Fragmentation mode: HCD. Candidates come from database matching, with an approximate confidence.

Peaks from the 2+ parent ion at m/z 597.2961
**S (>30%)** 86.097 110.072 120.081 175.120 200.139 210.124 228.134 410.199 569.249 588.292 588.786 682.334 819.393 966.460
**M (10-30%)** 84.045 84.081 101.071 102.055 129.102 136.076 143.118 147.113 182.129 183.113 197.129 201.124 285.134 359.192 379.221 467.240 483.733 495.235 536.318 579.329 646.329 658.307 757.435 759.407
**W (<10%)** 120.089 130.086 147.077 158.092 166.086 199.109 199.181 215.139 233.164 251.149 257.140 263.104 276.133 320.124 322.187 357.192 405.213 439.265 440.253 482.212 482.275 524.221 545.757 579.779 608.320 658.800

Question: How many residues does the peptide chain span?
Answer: 9 residues long.

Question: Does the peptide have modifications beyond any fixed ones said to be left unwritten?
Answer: Yes, as follows: carbamidomethylation on C7.

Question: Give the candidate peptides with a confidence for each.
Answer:
1. QVFHISC[+57.0215]FR (99%)

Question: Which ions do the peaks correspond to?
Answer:
precursor-17^2+ 588.79
L/I immonium 86.10
y4 569.25
y5 682.33
precursor-18^2+ 588.29
F immonium 120.08
y7 966.46
y6 819.39
H immonium 110.07
a2 200.14
y6^2+ 410.20
b2 228.13
b2-18 210.12
y1 175.12
b4-17 495.24
Q-17 immonium 84.05
internal IS-18 183.11
internal FH 285.13
internal IS 201.12
y7^2+ 483.73
a1 101.07
b5-17 608.32
internal FH-28 257.14
y2 322.19
b3-18 357.19
internal HI 251.15
y1-17 158.09

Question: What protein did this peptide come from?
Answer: LIM domain and actin-binding protein 1 (LIMA1, Q9UHB6), residues 408 to 416.

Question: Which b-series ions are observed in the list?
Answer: b2.

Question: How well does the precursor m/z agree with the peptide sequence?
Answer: From the calculated m/z, 597.2979, an error of -2.9 ppm follows.

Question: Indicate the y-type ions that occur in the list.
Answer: y1, y2, y4, y5, y6 and y7.